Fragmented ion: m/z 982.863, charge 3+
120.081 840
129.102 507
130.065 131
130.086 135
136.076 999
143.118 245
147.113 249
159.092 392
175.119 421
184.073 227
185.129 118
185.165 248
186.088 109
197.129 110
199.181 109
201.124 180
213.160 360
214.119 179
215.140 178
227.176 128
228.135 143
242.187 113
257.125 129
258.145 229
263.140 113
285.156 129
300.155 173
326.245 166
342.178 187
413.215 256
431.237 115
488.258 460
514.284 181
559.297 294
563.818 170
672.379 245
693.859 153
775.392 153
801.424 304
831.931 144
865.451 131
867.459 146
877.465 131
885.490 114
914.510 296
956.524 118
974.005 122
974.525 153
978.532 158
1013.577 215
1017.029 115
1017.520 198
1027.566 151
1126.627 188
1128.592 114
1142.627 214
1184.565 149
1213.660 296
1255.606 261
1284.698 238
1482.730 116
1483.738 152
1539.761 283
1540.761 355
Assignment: [+57.0215]-VGAGAPVYLAAVMEYLAAEVLELAGNAAR, 40%; else another sequence or form, 60%
Observed mass: 2945.567 Da
Peak assignments:
ion	m/z
a1	129.102
Imm-Y	136.076
y1	175.119
internal-LA	185.129
internal-VL-CO	185.165
internal-NA	186.088
internal-PV	197.129
internal-VL	213.160
b2	214.119
internal-NAA	257.125
internal-VY	263.140
b3	285.156
internal-AEV	300.155
b4	342.178
b5	413.215
y4	431.237
y5	488.258
y6	559.297
y7	672.379
y8	801.424
b9	885.490
y9	914.510
b10	956.524
y10	1013.577
b11	1027.566
b12	1126.627
y11	1142.627
y12	1213.660
y13	1284.698

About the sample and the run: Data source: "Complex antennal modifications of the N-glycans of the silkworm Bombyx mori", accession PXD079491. Species of origin: Bombyx mori. Recorded for this sample: extract: HILIC glycopeptide enrichment, trypsin in-solution digest. Cleaved with trypsin. Acquisition: HCD on Q Exactive HF.